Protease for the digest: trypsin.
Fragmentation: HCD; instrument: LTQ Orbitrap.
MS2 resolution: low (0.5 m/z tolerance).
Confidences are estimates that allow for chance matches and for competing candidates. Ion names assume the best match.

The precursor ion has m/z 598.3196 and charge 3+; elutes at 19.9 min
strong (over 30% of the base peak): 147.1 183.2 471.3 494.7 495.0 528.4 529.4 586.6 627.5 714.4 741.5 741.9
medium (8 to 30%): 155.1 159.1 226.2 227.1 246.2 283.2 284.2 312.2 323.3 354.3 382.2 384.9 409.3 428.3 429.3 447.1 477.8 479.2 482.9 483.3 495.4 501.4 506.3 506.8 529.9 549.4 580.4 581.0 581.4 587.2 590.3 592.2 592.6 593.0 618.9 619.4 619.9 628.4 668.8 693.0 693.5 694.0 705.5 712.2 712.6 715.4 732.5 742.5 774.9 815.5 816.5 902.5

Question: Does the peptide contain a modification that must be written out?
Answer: Yes, cyclisation to pyroglutamate on the N-terminus.

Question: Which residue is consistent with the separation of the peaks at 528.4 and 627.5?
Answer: It works out to 99.1, which fits valine (V) (residue mass 99.1).

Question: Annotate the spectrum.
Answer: 147.1 [y1 +K] | 246.2 [y2 +V] | 471.3 [y4 +PQ] | 528.4 [y5 +G] | 627.5 [y6 +V] | 714.4 [y7 +S] | 815.5 [y8 +T] | 902.5 [y9 +S] | 580.4 [y11²⁺ +KE] | 693.0 [y13²⁺ +PK] | 741.5 [y14²⁺ +P] | 495.0 [y14³⁺] | 183.2 [b2 +[-17.0265]-QA] | 312.2 [b3 +E] | 409.3 [b4 +P] | 506.3 [b5 +P] | 774.9 [b15²⁺] | 155.1 [a2] | 592.6 [p-H2O³⁺] | 529.4 [y5 isotope] | 628.4 [y6 isotope] | 715.4 [y7 isotope]

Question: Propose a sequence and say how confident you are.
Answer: [-17.0265]-QAEPPKKESTSVGPQVK (0.99)